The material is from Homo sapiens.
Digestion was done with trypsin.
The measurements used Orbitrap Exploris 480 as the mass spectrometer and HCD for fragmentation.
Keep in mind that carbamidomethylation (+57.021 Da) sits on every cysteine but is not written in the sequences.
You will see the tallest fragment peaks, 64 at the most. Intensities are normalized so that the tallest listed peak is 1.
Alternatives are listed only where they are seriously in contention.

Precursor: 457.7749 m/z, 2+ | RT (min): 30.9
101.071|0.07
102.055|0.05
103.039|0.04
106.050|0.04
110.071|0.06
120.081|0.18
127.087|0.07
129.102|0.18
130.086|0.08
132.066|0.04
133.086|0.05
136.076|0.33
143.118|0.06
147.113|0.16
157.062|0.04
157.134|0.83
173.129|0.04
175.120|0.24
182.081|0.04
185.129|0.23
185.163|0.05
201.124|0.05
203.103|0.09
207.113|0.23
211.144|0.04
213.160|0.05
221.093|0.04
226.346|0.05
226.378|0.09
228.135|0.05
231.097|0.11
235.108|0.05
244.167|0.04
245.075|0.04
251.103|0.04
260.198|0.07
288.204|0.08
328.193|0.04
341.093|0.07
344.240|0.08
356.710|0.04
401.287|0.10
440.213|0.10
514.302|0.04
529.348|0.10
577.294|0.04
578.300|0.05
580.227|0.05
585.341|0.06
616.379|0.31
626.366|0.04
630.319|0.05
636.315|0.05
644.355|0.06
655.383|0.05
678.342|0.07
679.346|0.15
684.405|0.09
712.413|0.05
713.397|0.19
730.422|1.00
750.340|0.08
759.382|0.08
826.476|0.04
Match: LANEAKIR - highly likely, 95%
Modified residues: none; Mass error: +0.8 ppm; Intensity explained: 43%; Protein: Maestro heat-like repeat-containing protein family member 2A (MROH2A, A6NES4); Protein positions: 211-218; Taxon: Homo sapiens; Measured neutral mass: 913.535 Da
Peak identities: 730.42 (y6); 157.13 (a2); 616.38 (y5); 175.12 (y1); 185.13 (b2); 713.40 (y6-NH3); 288.20 (y2); 712.41 (y6-H2O); 102.06 (immonium E); 356.71 (y6-H2O^2+)